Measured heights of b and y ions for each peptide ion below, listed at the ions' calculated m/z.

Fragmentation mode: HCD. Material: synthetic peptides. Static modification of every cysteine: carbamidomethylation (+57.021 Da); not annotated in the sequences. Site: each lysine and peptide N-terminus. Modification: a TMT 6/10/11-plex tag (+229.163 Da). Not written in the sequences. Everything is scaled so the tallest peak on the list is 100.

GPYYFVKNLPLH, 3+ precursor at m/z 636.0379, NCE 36
156.077 / 100.0 <y1>
269.161 / 5.0 <y2>
287.192 / 6.0 <b1>
366.214 / 20.0 <y3>
479.298 / 1.0 <y4>
547.308 / 11.0 <b3>
657.387 / 11.0 <b7^2+>
710.371 / 14.0 <b4>
714.408 / 42.0 <b8^2+>
770.950 / 27.0 <b9^2+>
819.476 / 3.0 <b10^2+>
857.440 / 7.0 <b5>
876.018 / 6.0 <b11^2+>
950.598 / 2.0 <y6>
956.508 / 2.0 <b6>

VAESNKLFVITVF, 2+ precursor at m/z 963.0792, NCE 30
166.086 / 1.0 <y1>
265.155 / 3.0 <y2>
329.239 / 12.0 <b1>
366.202 / 1.0 <y3>
400.276 / 5.0 <b2>
479.286 / 1.0 <y4>
529.318 / 7.0 <b3>
544.329 / 6.0 <b6^2+>
600.871 / 16.0 <b7^2+>
616.350 / 2.0 <b4>
674.405 / 51.0 <b8^2+>
723.940 / 100.0 <b9^2+>
730.393 / 2.0 <b5>
780.482 / 99.0 <b10^2+>
831.006 / 91.0 <b11^2+>
880.540 / 30.0 <b12^2+>
1087.651 / 2.0 <b6>
1200.735 / 4.0 <b7>
1347.804 / 4.0 <b8>
1396.840 / 2.0 <y10>
1446.872 / 4.0 <b9>
1559.956 / 3.0 <b10>
1596.920 / 2.0 <y12>

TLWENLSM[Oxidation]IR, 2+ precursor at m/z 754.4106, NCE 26
175.119 / 100.0 <y1>
288.203 / 24.7 <y2>
331.218 / 80.9 <b1>
444.302 / 92.1 <b2>
522.270 / 15.7 <y4>
630.381 / 51.7 <b3>
749.397 / 50.6 <y6>
759.424 / 68.6 <b4>
873.467 / 47.2 <b5>
878.440 / 50.6 <y7>
986.551 / 61.8 <b6>
1064.519 / 74.2 <y8>
1073.583 / 41.6 <b7>
1177.603 / 77.5 <y9>
1220.618 / 31.5 <b8>
1333.702 / 47.2 <b9>

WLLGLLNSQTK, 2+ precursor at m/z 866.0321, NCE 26
376.276 / 31.0 <y1>
416.250 / 72.0 <b1>
477.323 / 29.0 <y2>
529.334 / 83.0 <b2>
605.382 / 14.0 <y3>
642.418 / 100.0 <b3>
658.411 / 6.0 <y10^2+>
692.414 / 29.0 <y4>
699.439 / 26.0 <b4>
806.457 / 63.0 <y5>
812.523 / 56.0 <b5>
919.541 / 58.0 <y6>
925.607 / 51.0 <b6>
1032.625 / 18.0 <y7>
1039.650 / 18.0 <b7>
1089.646 / 84.0 <y8>
1126.682 / 8.0 <b8>
1202.731 / 49.0 <y9>
1254.741 / 11.0 <b9>
1315.815 / 37.0 <y10>
1355.788 / 11.0 <b10>

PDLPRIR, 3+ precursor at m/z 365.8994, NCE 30
175.119 / 13.0 <y1>
271.182 / 11.0 <y4^2+>
288.203 / 5.0 <y2>
327.724 / 100.0 <y5^2+>
404.748 / 7.0 <b5^2+>
442.250 / 81.0 <b2>
541.357 / 5.0 <y4>
555.334 / 7.0 <b3>
654.441 / 1.0 <y5>
769.468 / 1.0 <y6>

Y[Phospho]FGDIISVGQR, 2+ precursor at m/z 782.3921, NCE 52
175.119 / 59.0 <y1>
303.178 / 6.0 <y2>
360.199 / 11.0 <y3>
459.267 / 7.0 <y4>
473.200 / 41.0 <b1>
546.299 / 8.0 <y5>
620.268 / 13.0 <b2>
659.383 / 4.0 <y6>
677.290 / 12.0 <b3>
772.468 / 8.0 <y7>
792.317 / 100.0 <b4>
905.401 / 7.0 <b5>

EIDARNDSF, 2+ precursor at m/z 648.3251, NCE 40
166.086 / 14.0 <y1>
253.118 / 9.0 <y2>
359.213 / 33.0 <b1>
407.735 / 15.0 <b5^2+>
464.756 / 4.0 <b6^2+>
472.297 / 18.0 <b2>
522.270 / 38.0 <b7^2+>
565.786 / 5.0 <b8^2+>
587.324 / 100.0 <b3>
658.361 / 18.0 <b4>
709.326 / 66.0 <y6>
937.437 / 8.0 <y8>

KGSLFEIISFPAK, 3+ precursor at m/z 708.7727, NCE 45
272.686 / 9.0 <y3^2+>
294.218 / 2.0 <b1^2+>
322.728 / 3.0 <b2^2+>
366.244 / 28.0 <b3^2+>
376.276 / 43.0 <y1>
422.786 / 34.0 <b4^2+>
447.313 / 28.0 <y2>
496.321 / 44.0 <b5^2+>
544.366 / 68.0 <y3>
560.842 / 100.0 <b6^2+>
587.428 / 7.0 <b1>
617.384 / 14.0 <b7^2+>
644.450 / 3.0 <b2>
673.926 / 1.0 <b8^2+>
691.434 / 10.0 <y4>
731.482 / 9.0 <b3>
778.466 / 12.0 <y5>
844.566 / 10.0 <b4>
891.550 / 4.0 <y6>
991.634 / 11.0 <b5>
1120.677 / 23.0 <b6>
1233.761 / 3.0 <b7>

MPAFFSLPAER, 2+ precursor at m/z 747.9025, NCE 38
175.119 / 45.0 <y1>
304.162 / 3.0 <y2>
361.211 / 100.0 <b1>
375.199 / 1.0 <y3>
458.263 / 5.0 <b2>
472.251 / 24.0 <y4>
529.301 / 12.0 <b3>
567.801 / 2.0 <y10^2+>
585.336 / 7.0 <y5>
672.367 / 12.0 <y6>
676.369 / 16.0 <b4>
819.436 / 10.0 <y7>
823.437 / 8.0 <b5>
910.469 / 15.0 <b6>
966.504 / 9.0 <y8>
1023.553 / 7.0 <b7>
1037.542 / 6.0 <y9>
1134.594 / 66.0 <y10>
1320.686 / 3.0 <b10>

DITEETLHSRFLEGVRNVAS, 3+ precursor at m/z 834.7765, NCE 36
177.087 / 8.0 <y2>
345.197 / 100.0 <b1>
458.281 / 26.0 <b2>
546.299 / 10.0 <y5>
559.329 / 23.0 <b3>
584.806 / 16.0 <b8^2+>
628.322 / 10.0 <b9^2+>
645.368 / 10.0 <y6>
667.862 / 18.0 <y12^2+>
688.371 / 46.0 <b4>
702.389 / 70.0 <y7>
706.373 / 36.0 <b10^2+>
736.392 / 11.0 <y13^2+>
779.907 / 7.0 <b11^2+>
792.934 / 10.0 <y14^2+>
817.414 / 58.0 <b5>
831.432 / 18.0 <y8>
836.449 / 18.0 <b12^2+>
843.458 / 50.0 <y15^2+>
900.970 / 47.0 <b13^2+>
907.979 / 27.0 <y16^2+>
918.462 / 44.0 <b6>
929.481 / 29.0 <b14^2+>
944.516 / 16.0 <y9>
972.500 / 11.0 <y17^2+>
979.015 / 20.0 <b15^2+>
1023.024 / 23.0 <y18^2+>
1031.546 / 27.0 <b7>
1079.566 / 43.0 <y19^2+>
1091.584 / 31.0 <y10>

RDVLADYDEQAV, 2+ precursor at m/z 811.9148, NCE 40
118.086 / 9.0 <y1>
189.123 / 6.0 <y2>
386.271 / 5.0 <b1>
450.261 / 100.0 <b6^2+>
501.298 / 12.0 <b2>
531.793 / 7.0 <b7^2+>
589.306 / 86.0 <b8^2+>
600.367 / 4.0 <b3>
653.827 / 17.0 <b9^2+>
713.451 / 6.0 <b4>
717.857 / 6.0 <b10^2+>
784.488 / 5.0 <b5>
899.515 / 31.0 <b6>
1062.578 / 3.0 <b7>
1177.605 / 25.0 <b8>
1306.648 / 6.0 <b9>

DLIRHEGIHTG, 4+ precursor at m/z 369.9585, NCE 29
177.087 / 46.0 <y2>
242.629 / 3.0 <y5^2+>
288.847 / 24.0 <b5^3+>
314.146 / 17.0 <y3>
331.861 / 9.0 <b6^3+>
345.197 / 88.0 <b1>
350.868 / 16.0 <b7^3+>
364.237 / 66.0 <b4^2+>
378.212 / 12.0 <y10^3+>
388.563 / 2.0 <b8^3+>
432.766 / 63.0 <b5^2+>
434.249 / 11.0 <b9^3+>
453.731 / 12.0 <y8^2+>
458.281 / 36.0 <b2>
484.251 / 12.0 <y5>
497.288 / 11.0 <b6^2+>
510.273 / 9.0 <y9^2+>
525.798 / 76.0 <b7^2+>
571.365 / 8.0 <b3>
582.340 / 100.0 <b8^2+>
613.294 / 3.0 <y6>
727.466 / 11.0 <b4>

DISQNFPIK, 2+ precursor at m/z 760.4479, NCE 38
345.197 / 88.0 <b1>
376.276 / 75.0 <y1>
458.281 / 30.0 <b2>
489.360 / 7.0 <y2>
545.313 / 23.0 <b3>
586.413 / 100.0 <y3>
673.372 / 24.0 <b4>
733.481 / 21.0 <y4>
787.415 / 51.0 <b5>
847.524 / 10.0 <y5>
934.483 / 26.0 <b6>
975.582 / 4.0 <y6>
1031.536 / 4.0 <b7>
1062.615 / 8.0 <y7>
1144.620 / 4.0 <b8>
1175.699 / 3.0 <y8>

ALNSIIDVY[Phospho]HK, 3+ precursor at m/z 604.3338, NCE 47
257.171 / 29.0 <y2^2+>
301.207 / 35.0 <b1>
376.276 / 96.0 <y1>
378.686 / 17.0 <y3^2+>
414.291 / 38.0 <b2>
428.220 / 4.0 <y4^2+>
513.335 / 39.0 <y2>
528.334 / 79.0 <b3>
615.366 / 100.0 <b4>
728.450 / 23.0 <b5>
756.364 / 9.0 <y3>
841.534 / 3.0 <b6>
855.433 / 5.0 <y4>
956.561 / 16.0 <b7>
970.460 / 4.0 <y5>